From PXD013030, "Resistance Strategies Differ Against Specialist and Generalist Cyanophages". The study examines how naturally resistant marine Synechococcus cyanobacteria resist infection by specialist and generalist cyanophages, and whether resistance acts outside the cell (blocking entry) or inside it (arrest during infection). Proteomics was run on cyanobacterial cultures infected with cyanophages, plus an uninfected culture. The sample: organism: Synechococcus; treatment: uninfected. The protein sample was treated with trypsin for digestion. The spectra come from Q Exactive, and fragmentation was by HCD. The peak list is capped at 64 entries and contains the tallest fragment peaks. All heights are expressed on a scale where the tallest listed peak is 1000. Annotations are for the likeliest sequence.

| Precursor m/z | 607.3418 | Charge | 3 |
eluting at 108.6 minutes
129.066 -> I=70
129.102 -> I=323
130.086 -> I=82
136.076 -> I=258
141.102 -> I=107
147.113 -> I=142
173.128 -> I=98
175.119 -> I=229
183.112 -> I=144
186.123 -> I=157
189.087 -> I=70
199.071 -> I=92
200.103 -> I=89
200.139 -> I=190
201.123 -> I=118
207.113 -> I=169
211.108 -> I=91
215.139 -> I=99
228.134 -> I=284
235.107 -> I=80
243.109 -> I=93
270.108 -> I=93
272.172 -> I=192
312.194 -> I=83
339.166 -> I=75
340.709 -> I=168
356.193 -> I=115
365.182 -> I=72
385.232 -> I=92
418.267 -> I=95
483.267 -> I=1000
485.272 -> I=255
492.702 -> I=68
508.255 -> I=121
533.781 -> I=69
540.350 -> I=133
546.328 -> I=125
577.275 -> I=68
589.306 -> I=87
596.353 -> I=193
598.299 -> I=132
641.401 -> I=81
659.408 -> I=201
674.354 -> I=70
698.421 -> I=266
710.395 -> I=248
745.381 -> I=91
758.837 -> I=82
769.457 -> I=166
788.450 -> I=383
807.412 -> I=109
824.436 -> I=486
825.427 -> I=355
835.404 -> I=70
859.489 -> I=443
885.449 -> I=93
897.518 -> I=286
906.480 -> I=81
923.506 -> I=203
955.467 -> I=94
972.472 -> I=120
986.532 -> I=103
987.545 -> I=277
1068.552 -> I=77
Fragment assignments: 175.12 -> y(1) +R | 272.17 -> y(2) +P | 483.27 -> y(4) +PN | 596.35 -> y(5) +L | 710.40 -> y(6) +N | 824.44 -> y(7) +N | 923.51 -> y(8) +V | 540.35 -> b(5) | 641.40 -> b(6) +T | 698.42 -> b(7) +G | 769.46 -> b(8) +A | 385.23 -> b(8)^2 | 897.52 -> b(9) +Q | 807.41 -> y(7)-NH3 | 906.48 -> y(8)-NH3 | 312.19 -> b(6)-H2O^2 | 340.71 -> b(7)-H2O^2 | 356.19 -> GAQV internal
Likeliest peptide: K[+57.0215]VAALTGAQVNNLPNPR, toss-up, 40% / [+57.0215]-KVAALTGAQVNNLPNPR, toss-up, 40% / something else, long shot, 20%
Observed mass: 1819.004 Da